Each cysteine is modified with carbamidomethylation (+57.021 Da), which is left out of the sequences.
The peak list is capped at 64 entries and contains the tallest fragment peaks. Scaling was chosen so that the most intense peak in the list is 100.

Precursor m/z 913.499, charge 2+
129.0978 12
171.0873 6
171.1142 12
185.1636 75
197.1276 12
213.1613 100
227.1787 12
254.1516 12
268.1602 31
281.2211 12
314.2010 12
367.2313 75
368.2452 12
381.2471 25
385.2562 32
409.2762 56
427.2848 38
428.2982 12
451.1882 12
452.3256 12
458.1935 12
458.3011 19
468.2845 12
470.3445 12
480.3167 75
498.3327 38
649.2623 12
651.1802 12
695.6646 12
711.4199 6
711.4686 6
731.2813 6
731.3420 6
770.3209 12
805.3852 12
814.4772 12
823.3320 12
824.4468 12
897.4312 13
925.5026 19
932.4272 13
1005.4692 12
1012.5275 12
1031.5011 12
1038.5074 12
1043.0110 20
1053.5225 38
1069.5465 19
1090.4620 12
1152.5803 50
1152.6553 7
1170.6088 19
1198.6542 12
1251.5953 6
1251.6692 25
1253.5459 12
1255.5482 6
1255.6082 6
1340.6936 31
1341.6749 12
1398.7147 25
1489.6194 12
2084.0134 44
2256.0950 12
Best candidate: VVSSLGLTGSTASSLTAFK
Match probability: 0.90
Runners-up: -
Modifications: none
Elemental formula: C80H136N20O28
Theoretical neutral mass: 1824.9833 Da
Matched intensity: 14%
Bonds covered: 6 of 18
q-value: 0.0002
Assignments:
y8: 824.4468
y9: 925.5026
y10: 1012.5275
y11: 1069.5465
y12: 1170.6088
y14: 1340.6936
b9: 814.4772
y12-H2O: 1152.5803
b5-H2O: 468.2845

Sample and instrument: Protease used: trypsin. The instrument used was TripleTOF 6600+.